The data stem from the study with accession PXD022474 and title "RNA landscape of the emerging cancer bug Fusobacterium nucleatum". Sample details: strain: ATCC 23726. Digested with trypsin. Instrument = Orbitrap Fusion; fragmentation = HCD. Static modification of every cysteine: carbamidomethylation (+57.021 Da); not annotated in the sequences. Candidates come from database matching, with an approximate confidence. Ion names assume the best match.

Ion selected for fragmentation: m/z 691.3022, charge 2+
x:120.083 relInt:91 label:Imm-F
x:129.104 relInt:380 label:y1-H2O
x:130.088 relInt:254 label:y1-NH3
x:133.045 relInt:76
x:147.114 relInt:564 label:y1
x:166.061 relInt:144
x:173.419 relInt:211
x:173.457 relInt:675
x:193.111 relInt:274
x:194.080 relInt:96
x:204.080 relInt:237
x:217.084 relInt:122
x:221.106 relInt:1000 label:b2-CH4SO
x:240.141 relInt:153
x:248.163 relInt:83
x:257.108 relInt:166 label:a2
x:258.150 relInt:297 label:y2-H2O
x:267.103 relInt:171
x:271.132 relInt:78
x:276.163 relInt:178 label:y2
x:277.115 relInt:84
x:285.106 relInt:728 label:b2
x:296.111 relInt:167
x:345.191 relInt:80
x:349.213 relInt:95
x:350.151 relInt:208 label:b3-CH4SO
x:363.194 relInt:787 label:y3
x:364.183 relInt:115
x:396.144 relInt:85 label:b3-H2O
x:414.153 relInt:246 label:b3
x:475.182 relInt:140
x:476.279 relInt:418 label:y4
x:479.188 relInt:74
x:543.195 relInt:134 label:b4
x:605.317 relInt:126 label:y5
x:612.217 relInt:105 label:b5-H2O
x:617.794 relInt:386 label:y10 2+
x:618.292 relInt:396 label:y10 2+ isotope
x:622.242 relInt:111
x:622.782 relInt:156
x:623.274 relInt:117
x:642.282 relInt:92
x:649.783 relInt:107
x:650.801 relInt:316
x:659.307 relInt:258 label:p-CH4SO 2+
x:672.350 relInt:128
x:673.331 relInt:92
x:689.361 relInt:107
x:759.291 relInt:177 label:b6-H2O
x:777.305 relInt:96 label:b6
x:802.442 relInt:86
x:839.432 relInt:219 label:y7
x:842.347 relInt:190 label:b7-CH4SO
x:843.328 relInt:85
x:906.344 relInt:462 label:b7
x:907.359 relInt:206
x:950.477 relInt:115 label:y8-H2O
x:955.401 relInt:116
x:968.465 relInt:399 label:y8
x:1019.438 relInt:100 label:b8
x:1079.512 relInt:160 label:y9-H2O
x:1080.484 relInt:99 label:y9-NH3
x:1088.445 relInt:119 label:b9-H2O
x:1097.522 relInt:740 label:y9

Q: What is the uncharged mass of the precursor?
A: A neutral mass of 1380.590 Da follows from (m/z − 1.00728) × 2.

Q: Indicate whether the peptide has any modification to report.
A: Yes, oxidation on M1.

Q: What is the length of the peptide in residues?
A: Peptide length = 11 residues.

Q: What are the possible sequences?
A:
* M(ox)HEESFEISEK [secure]

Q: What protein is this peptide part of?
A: S-adenosylmethionine:tRNA ribosyltransferase-isomerase (queA, Q8R620), residues 234 to 244.